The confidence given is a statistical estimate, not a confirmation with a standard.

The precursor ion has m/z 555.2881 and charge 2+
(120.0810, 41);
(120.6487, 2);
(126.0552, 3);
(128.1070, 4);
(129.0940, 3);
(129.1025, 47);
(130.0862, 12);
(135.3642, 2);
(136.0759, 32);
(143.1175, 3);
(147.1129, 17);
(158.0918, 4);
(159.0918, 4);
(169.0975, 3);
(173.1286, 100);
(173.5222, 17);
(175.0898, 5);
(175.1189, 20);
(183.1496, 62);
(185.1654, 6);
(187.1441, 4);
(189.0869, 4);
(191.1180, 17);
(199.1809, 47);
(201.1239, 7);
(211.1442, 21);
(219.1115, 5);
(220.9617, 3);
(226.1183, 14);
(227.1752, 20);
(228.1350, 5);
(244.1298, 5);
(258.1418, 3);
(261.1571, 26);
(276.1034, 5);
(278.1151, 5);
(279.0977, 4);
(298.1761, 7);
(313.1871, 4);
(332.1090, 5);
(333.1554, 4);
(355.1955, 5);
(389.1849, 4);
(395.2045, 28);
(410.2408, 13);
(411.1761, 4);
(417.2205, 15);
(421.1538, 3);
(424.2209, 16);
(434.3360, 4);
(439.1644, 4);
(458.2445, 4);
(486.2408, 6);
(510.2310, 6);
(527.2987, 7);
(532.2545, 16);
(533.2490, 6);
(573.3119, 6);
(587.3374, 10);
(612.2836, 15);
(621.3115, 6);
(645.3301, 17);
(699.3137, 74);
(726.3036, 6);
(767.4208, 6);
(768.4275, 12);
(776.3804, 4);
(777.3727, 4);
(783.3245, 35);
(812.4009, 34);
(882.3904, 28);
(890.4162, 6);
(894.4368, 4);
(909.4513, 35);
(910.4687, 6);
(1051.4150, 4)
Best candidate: TVPLSGMYNK, probability 0.99
Modifications: none | Formula: C49H80N12O15S | Monoisotopic mass: 1108.5587 Da | Protein match: Ubiquitin domain-containing protein UBFD1 (UBFD1, O14562) | Protein positions: 215-224 | Protein's organism: Homo sapiens | Observed mass: 1108.562 Da | Order not fixed by the main ion series: T1-V2, G6-M7
Fragment matches:
- y1, 147.1129
- y2, 261.1571
- y3, 424.2209
- y5, 612.2836
- y6, 699.3137
- y7, 812.4009
- y8, 909.4513
- b2, 201.1239
- b3, 298.1761
- y1-H2O, 129.1025
- y1-NH3, 130.0862
- y2-NH3, 244.1298
- a2, 173.1286
- int(SGM), 276.1034
- int(PLSG), 355.1955
- int(LSGM), 389.1849
- int(SGMY), 439.1644
- int(PLSGM), 486.2408
- Y immonium, 136.0759
Apparently also in the isolation window: AFNMIDQNR [z=2] - y1 175.1189, b2 219.1115, b3 333.1554, y3 417.2205, y5 645.3301, y7 890.4162

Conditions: The sample under study is from Homo sapiens. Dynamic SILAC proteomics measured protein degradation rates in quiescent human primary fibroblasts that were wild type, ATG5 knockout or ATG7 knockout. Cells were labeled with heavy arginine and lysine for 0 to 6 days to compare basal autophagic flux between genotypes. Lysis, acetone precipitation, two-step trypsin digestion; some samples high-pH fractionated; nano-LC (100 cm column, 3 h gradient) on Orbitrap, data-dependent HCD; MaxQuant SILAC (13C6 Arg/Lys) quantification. Recorded for this sample: strain: HCA2-hTert; material: primary fibroblasts; genotype: ATG5 knockout; treatment: heavy SILAC labeling (13C6 Arg, 13C6 Lys); time: 0 days of labeling; medium: SILAC MEM with 15% dialyzed FBS; setting: confluent quiescent culture. Fragmentation type: HCD.